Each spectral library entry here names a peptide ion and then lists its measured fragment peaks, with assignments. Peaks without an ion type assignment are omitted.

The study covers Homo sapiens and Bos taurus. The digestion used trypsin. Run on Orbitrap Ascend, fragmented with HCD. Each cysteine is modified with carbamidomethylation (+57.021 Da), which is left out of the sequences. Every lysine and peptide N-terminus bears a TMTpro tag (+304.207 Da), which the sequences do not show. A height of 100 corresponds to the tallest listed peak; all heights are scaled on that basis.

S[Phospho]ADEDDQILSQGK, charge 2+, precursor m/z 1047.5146
305.211: 9 (cleaved tag)
451.316: 6 (y1)
508.339: 8 (y2)
560.295: 5 (b3-H3PO4)
636.397: 4 (y3)
689.337: 2 (b4-H3PO4)
723.428: 10 (y4)
804.360: 2 (b5-H3PO4)
836.514: 5 (y5)
919.393: 5 (b6-H3PO4)
998.515: 100 (precursor-H3PO4(2+))
1038.491: 6 (precursor-H2O(2+))
1077.655: 6 (y7)
1160.528: 4 (b8-H3PO4)
1192.670: 2 (y8)
1273.613: 4 (b9-H3PO4)
1307.714: 3 (y9)
1371.599: 3 (b9)
1436.744: 4 (y10)
1551.793: 2 (y11)
Match probability: 99%

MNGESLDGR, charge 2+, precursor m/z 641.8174
158.091: 10 (y1-NH3)
175.118: 12 (y1)
215.112: 5 (y2-NH3)
232.138: 100 (y2)
305.213: 5 (cleaved tag)
436.254: 12 (b1)
547.275: 13 (y5)
550.302: 3 (b2)
632.824: 12 (precursor-H2O(2+))
633.303: 15 (precursor-NH3(2+))
736.361: 12 (b4)
805.391: 4 (b5-H2O)
823.395: 8 (b5)
847.386: 9 (y8)
936.481: 6 (b6)
1051.502: 47 (b7)
1108.539: 4 (b8)
Match probability: 99%